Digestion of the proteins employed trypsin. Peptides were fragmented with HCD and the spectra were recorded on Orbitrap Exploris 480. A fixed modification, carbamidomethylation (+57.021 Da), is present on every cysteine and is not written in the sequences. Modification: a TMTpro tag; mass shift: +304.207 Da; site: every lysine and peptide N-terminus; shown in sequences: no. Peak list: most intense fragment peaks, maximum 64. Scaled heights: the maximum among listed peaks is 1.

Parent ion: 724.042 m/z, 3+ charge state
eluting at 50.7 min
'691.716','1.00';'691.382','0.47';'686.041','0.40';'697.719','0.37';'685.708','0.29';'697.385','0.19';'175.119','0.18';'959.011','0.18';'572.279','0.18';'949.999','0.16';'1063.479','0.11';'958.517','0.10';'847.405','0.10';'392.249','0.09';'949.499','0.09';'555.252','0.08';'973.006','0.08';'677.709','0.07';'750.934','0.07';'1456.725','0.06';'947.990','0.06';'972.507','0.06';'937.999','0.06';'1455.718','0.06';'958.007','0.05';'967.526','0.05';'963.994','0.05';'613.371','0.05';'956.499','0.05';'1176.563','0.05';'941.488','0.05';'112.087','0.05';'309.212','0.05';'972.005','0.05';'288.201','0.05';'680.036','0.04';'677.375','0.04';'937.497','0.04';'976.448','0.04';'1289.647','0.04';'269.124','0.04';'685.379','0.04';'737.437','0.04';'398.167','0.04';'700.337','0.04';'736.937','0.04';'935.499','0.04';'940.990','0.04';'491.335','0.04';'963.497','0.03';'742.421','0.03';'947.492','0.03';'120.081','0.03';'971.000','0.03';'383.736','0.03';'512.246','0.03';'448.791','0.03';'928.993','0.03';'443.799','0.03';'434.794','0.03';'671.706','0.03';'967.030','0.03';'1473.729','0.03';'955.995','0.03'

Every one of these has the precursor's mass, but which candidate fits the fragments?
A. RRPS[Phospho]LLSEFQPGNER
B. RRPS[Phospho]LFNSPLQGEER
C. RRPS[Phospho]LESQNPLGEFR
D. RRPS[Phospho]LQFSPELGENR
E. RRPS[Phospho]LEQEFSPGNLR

Answer: A
Series b and y, matched ions: 9 for A, 4 for B, 4 for C, 5 for D and 5 for E.

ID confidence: 0.99
Matched peaks: 112.087 = imm R-17; 120.081 = imm F; 175.119 = y1; 269.124 = internal-PGN; 309.212 = b2^2; 392.249 = b4-98^2; 398.167 = internal-PGNE; 448.791 = b5-98^2; 555.252 = y5-17; 572.279 = y5; 613.371 = b8-98^2; 691.382 = prec-98^3; 691.716 = prec-98^3 M+1; 700.337 = y6; 750.934 = b10-98^2; 847.405 = y7; 976.448 = y8; 1063.479 = y9; 1176.563 = y10; 1289.647 = y11; 1455.718 = y13-98; 1456.725 = y13-98 M+1